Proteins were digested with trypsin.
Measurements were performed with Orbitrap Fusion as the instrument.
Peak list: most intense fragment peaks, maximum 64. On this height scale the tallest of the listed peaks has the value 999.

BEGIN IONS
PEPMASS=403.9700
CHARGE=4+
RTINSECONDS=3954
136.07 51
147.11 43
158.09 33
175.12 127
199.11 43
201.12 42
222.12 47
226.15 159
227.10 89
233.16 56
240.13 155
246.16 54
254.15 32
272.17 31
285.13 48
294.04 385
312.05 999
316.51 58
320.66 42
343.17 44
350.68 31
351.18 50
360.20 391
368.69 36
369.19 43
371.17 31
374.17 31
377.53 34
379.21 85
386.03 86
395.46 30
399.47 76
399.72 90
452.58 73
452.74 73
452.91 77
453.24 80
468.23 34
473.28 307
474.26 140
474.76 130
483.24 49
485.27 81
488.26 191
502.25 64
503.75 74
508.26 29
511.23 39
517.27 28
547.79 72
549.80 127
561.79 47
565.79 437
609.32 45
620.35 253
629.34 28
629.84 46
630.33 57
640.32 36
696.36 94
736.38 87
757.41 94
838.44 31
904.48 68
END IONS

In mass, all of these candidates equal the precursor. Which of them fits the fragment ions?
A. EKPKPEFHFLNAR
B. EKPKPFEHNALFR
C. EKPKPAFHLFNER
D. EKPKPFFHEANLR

A - EKPKPEFHFLNAR.

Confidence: almost certain, 99%
Fragment ions:
y_1	175.12
y_2	246.16
y_3	360.20
y_4	473.28
y_5	620.35
y_6	757.41
y_6++	379.21
y_7	904.48
y_7++	452.74
y_8++	517.27
y_9++	565.79
y_9+++	377.53
y_10++	629.84
y_11+++	452.58
y_1-NH3	158.09
y_3-NH3	343.17
y_8-H2O++	508.26
b_2-H2O	240.13
b_7-H2O	838.44
b_8-H2O++	488.26
b_9-H2O++	561.79
precursor-H2O++++	399.47
precursor-NH3++++	399.72
int. PE-CO	199.11
int. KP	226.15
int. PE	227.10
int. FH	285.13
int. PEF	374.17
int. PEFH	511.23
int. PKPEFH	736.38
y_11+++ isotope	452.91
y_11+++ 2nd isotope	453.24